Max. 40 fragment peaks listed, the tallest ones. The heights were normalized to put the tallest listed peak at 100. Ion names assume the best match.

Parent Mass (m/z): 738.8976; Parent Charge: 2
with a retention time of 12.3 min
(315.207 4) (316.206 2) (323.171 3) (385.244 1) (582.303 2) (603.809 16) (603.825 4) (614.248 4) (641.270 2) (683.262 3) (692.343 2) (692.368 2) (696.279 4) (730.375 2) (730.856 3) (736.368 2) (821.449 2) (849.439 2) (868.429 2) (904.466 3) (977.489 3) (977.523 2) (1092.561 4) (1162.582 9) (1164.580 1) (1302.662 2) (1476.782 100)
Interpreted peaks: 315.207: y3 +PAK, 1092.561: y10, 736.368: b6, 849.439: b7 +L, 977.489: b8 +Q, 1162.582: b10 +NA, 1302.662: y12-H2O, 821.449: a7, 730.375: parent-NH3^2, 1476.782: parent
Best match: RIDSTYLQNAPAK
Posterior probability: 90%
Mass error: +5.0 ppm
Cleavages seen: 5 of 12
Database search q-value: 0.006
Observed mass: 1475.781 Da
Order not fixed by the main ion series: R1-D3, S4-Y6, N9-A10, P11-K13

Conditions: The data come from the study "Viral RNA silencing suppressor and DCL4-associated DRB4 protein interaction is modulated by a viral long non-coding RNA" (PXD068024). Organism of origin: Nicotiana benthamiana. The enzyme used for digestion was trypsin.